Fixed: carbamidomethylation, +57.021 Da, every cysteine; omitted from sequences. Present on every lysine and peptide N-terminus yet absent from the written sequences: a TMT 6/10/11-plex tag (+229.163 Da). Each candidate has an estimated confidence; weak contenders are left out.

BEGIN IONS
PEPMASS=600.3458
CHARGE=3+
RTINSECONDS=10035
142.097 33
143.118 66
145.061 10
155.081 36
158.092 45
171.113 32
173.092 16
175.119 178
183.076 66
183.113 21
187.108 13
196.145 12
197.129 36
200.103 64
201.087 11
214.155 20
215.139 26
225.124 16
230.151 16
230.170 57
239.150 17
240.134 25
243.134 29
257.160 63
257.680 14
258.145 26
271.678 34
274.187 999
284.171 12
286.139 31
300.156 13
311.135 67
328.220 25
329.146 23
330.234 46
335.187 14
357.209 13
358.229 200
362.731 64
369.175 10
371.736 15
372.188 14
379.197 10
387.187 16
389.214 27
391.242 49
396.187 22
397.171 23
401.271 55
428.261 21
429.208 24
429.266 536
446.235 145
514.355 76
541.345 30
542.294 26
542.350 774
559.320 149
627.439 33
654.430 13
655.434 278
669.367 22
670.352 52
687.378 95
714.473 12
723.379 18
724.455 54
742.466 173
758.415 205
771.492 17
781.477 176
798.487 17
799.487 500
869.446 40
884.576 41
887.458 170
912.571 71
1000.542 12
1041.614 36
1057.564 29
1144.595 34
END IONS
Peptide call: QALISGIEAQLGDVR
How sure: 99%
Mods: only the fixed ones
Elemental formula: C75[13C]4H136N21[15N]O25
Theoretical neutral mass: 1798.0152 Da
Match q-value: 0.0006
Species: Homo sapiens
Precursor neutral mass: 1798.016 Da
Residues the ladder does not order: none
Peak labels: y2 = 274.187, b3 = 542.350, b2 = 429.266, b6 = 799.487, b4 = 655.434, y7 = 758.415, b1 = 358.229, y1 = 175.119, b6-H2O = 781.477, b5 = 742.466, y8 = 887.458, y5 = 559.320, y4 = 446.235, y6 = 687.378, a3 = 514.355, b7 = 912.571, EAQ-H2O internal = 311.135, EA-H2O internal = 183.076, GI-CO internal = 143.118, AQ internal = 200.103, y2-NH3 = 257.160, intact tag = 230.170, a2 = 401.271, b5-H2O = 724.455, y6-NH3 = 670.352, a1 = 330.234, y1-NH3 = 158.092, a7 = 884.576, y8-H2O = 869.446, b8 = 1041.614, y11 = 1144.595, a4 = 627.439, GI internal = 171.113, LGD internal = 286.139, IE internal = 243.134, y10 = 1057.564, y3 = 389.214, y5-NH3 = 542.294, IE-CO internal = 215.139, ISG internal = 258.145, ISG-H2O internal = 240.134, y4-NH3 = 429.208, EAQ internal = 329.146, y6-H2O = 669.367, a6 = 771.492, EA-CO internal = 173.092, SGIE internal = 387.187, IE-H2O internal = 225.124, y3-NH3 = 372.188, y6-H2O++ = 335.187, GIE internal = 300.156, y9 = 1000.542, a5 = 714.473, EA internal = 201.087, SG internal = 145.061

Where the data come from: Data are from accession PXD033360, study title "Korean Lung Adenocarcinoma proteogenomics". Material from Homo sapiens was analysed. The sample: material: lung tissue; clinical group: never-smoker lung adenocarcinoma without EGFR or ALK alteration; extract: tryptic peptides, high-pH reversed-phase fraction, global proteome; fraction: 1. The protein sample was treated with trypsin for digestion. Fragmentation by HCD; spectra measured on Q Exactive.